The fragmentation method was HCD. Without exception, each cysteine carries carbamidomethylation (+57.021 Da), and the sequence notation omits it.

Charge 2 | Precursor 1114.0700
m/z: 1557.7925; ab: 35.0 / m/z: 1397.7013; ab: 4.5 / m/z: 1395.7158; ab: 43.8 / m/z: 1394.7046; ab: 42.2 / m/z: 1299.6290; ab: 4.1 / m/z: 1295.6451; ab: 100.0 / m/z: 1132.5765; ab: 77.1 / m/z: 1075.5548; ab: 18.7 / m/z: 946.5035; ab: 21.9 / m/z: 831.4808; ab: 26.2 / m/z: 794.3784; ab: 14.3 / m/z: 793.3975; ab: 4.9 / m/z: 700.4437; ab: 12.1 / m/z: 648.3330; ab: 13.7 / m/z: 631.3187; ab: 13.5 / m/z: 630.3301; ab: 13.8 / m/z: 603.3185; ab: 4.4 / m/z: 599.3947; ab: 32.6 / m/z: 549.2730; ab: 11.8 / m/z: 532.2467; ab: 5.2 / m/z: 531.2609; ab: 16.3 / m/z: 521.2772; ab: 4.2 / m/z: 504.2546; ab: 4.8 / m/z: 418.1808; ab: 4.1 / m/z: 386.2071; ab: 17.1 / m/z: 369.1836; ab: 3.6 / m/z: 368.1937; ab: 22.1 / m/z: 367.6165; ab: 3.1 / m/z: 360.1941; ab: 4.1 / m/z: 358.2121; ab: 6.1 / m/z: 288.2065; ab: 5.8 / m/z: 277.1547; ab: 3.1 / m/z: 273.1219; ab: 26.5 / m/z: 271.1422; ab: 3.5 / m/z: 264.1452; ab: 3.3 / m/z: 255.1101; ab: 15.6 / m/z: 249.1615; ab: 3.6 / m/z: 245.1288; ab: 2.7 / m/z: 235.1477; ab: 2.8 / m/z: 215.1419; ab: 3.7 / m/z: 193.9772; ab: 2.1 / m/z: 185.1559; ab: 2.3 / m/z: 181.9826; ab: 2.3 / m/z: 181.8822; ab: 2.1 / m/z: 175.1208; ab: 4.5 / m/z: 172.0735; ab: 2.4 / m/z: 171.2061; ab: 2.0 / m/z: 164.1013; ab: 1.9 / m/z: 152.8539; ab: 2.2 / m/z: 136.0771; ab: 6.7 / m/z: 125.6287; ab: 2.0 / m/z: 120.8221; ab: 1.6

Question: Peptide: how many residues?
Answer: It contains 19 residues.

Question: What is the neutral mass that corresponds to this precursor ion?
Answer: The neutral mass is 2226.125 Da, from (m/z − 1.00728) × 2.

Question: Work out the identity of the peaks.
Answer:
- 175.1208: y1
- 288.2065: y2
- 599.3947: y5
- 700.4437: y6
- 831.4808: y7
- 946.5035: y8
- 1075.5548: y9
- 1132.5765: y10
- 1295.6451: y11
- 648.3330: y11^2
- 1394.7046: y12
- 1557.7925: y13
- 172.0735: int. GN
- 215.1419: int. TL
- 255.1101: int. GNT-18
- 273.1219: int. GNT
- 386.2071: int. GNTL
- 136.0771: imm. Y
- 1395.7158: y12 13C

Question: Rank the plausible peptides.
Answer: RKGNTLYVYGEDMTPTLLR (90%)

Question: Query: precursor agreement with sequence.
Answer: Computed m/z 1114.0806, giving -9.5 ppm error.

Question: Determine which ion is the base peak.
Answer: The peak at m/z 1295.6451 belongs to y11, i.e. the last 11 residues (YGEDMTPTLLR), charge 1+.

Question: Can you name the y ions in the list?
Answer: y1, y2, y5, y6, y7, y8, y9, y10, y11, y12 and y13.

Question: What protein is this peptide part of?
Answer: Negative elongation factor E (NELFE, P18615), residues 259 to 277.